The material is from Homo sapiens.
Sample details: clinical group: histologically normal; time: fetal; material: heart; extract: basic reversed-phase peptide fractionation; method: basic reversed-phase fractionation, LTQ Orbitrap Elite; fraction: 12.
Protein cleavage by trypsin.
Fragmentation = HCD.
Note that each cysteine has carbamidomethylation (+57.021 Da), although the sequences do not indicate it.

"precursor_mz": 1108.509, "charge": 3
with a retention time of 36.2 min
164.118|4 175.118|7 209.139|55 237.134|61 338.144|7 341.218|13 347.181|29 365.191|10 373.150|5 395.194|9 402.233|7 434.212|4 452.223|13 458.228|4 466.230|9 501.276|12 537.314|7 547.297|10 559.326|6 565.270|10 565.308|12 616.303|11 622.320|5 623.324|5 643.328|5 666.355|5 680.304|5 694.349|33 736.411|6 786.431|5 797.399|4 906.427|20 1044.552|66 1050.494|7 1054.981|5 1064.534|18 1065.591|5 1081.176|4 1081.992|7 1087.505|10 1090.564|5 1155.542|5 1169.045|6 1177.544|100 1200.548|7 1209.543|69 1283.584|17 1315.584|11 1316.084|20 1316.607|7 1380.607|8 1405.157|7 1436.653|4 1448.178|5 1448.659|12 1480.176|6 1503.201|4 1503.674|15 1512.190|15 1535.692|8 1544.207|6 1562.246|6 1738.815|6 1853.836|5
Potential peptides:
* HVQSLEPDPGTPGSERTEALYYTDDTAM(ox)AR (90%)
Modified residues: oxidation on M28; Calculated mass: 3322.5048 Da; Share of listed intensity explained: 65%; Bonds covered: 10 of 29; Source protein: ADP-ribosylhydrolase ARH3 (ADPRS, Q9NX46); Position in protein: 54-83; Protein's organism: Homo sapiens
Assignments:
  175.118 y1
  209.139 a2
  237.134 b2
  347.181 b3-H2O
  365.191 b3
  434.212 b4-H2O
  452.223 b4
  501.276 y5-CH4SO
  537.314 a5
  547.297 b5-H2O
  565.270 y5
  565.308 b5
  616.303 y6-CH4SO
  666.355 a6
  680.304 y6
  694.349 b6
  906.427 b8
  1081.992 y19++
  1177.544 y22-CH4SO++
  1200.548 y22-H2O++
  1209.543 y22++
  1283.584 y24-CH4SO++
  1315.584 y24++
  1316.084 y24++ M+1
  1436.653 y26++
  1480.176 y27++
  1512.190 y28-CH4SO++
  1544.207 y28++